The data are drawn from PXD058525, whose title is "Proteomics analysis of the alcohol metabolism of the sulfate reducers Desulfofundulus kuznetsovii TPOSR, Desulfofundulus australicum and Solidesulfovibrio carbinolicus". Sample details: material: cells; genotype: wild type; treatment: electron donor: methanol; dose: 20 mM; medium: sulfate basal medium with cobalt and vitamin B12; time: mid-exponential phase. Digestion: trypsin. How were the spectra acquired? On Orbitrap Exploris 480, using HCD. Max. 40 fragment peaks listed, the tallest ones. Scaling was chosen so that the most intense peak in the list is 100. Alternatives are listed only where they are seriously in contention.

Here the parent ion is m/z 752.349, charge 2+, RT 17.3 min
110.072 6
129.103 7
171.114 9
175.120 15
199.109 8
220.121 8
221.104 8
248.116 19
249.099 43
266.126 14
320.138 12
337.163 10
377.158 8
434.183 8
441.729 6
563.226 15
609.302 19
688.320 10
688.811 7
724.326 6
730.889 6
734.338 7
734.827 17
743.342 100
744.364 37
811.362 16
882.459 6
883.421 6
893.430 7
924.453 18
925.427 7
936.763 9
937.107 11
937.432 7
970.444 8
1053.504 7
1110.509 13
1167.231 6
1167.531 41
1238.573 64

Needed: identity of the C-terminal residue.
That is arginine (R).

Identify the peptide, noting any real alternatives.
QHAGGELSDAEFSR
Conf.: very strong, 99%

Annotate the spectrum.
y1: 175.120
y5: 609.302
y6: 724.326
y7: 811.362
y8: 924.453
y10: 1110.509
y11: 1167.531
y12: 1238.573
y13^2: 688.320
b2: 266.126
b3: 337.163
b2-H2O: 248.116
b2-NH3: 249.099
b3-NH3: 320.138
b4-NH3: 377.158
b5-NH3: 434.183
b6-NH3: 563.226
precursor-H2O^2: 743.342
immonium H: 110.072

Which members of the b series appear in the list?
b2 and b3.